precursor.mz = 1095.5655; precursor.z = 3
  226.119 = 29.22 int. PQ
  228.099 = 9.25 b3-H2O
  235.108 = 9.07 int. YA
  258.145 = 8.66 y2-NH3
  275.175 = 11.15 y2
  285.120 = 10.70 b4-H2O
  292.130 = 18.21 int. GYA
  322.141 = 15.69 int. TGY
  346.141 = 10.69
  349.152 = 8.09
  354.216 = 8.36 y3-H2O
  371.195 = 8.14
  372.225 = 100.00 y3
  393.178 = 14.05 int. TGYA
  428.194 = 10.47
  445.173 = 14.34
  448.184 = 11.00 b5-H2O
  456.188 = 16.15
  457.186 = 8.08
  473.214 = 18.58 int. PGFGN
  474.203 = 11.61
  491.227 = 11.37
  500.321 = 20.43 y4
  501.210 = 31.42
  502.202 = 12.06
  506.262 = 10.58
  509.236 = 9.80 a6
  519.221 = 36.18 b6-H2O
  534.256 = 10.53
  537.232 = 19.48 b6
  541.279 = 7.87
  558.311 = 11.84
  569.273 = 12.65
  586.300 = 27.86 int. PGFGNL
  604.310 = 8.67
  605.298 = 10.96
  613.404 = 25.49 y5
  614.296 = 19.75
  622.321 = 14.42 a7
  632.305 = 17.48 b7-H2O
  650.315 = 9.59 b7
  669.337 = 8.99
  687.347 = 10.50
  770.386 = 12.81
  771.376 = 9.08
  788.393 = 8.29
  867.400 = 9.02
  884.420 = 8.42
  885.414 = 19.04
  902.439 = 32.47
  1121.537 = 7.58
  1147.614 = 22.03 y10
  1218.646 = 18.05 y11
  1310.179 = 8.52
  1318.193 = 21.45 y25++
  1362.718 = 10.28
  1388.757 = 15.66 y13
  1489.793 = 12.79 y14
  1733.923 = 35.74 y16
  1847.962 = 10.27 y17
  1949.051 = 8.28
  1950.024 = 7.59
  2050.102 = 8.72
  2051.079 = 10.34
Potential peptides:
* GSTGYAIPGFGNLTTNPFTGLAGTNFDLKPQK [probable]
Calculated mass: 3283.6513 Da
Share of listed intensity explained: 58%
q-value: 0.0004
Source protein: Putative TonB-dependent receptor (NITMOv2_0554, A0A0K2G7T3)
Organism: Nitrospira moscoviensis
Order taken from the database: G1-A6, P8-T15, P17-F18, G20-L21, G23-D27, Q31-K32

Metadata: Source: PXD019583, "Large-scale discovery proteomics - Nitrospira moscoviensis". Material from Nitrospira moscoviensis was analysed. Conditions of this sample: strain: M-1; genome: NZ_CP011801.1; material: cells; medium: NOB mineral salts medium with nitrite; setting: membrane bioreactor, steady state; extract: membrane protein fraction (DDM solubilised). The protease here was trypsin. The peptides were measured on Q Exactive.